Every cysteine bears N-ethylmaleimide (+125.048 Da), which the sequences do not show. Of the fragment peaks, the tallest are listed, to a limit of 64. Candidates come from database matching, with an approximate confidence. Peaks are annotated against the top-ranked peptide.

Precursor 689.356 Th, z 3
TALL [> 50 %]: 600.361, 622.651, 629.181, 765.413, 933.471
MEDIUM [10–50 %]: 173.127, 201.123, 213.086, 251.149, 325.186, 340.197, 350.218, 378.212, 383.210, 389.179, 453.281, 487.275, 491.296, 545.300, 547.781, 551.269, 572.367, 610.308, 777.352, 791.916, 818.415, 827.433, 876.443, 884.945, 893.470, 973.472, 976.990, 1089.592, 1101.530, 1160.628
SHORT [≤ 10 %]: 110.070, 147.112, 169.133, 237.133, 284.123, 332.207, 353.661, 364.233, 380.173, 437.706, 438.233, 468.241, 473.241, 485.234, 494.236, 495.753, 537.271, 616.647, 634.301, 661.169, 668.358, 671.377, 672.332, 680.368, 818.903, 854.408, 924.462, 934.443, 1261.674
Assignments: 147.112 [y1 +K] | 468.241 [y4 +SYA] | 668.358 [y6 +SI] | 765.413 [y7 +P] | 383.210 [y7(2+)] | 893.470 [y8 +Q] | 1089.592 [y10 +PV] | 545.300 [y10(2+)] | 1160.628 [y11 +A] | 1261.674 [y12 +T] | 791.916 [y15(2+) +PSH] | 827.433 [y16(2+) +A] | 884.945 [y17(2+) +D] | 933.471 [y18(2+) +P] | 622.651 [y18(3+)] | 976.990 [y19(2+) +S] | 201.123 [b2 +LS] | 876.443 [y8-NH3] | 438.233 [y8-H2O(2+)] | 924.462 [y18-H2O(2+)] | 173.127 [a2] | 284.123 [int PDA] | 325.186 [int PVQ] | 494.236 [int PSHTA] | 110.070 [imm(H)]
Ranked matches:
1. LSPDAPSHTAPVQPSISYAK: near certain, 99%
Mods: none; Chemical formula: C92H144N24O30; Backbone bonds with an ion: 13 of 19; Source protein: BY PROTMAP: gi|342321617|gb|EGU13550.1| Proteophosphoglycan ppg4 [Rhodotorula glutinis ATCC 204091] (FGENESH: predicted gene_8.97, A0A0K3CMJ6); Protein's organism: Rhodotorula toruloides; Precursor neutral mass: 2065.046 Da; Peptide ends: one end was not made by the enzyme; Stretches of unproven order: P6-H8, P11-V12, S15-I16, S17-A19

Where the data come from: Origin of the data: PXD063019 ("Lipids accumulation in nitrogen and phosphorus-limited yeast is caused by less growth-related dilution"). The study's record names Yarrowia lipolytica and Rhodotorula toruloides. Enzyme used for proteolysis: trypsin. Method used for fragmentation: HCD.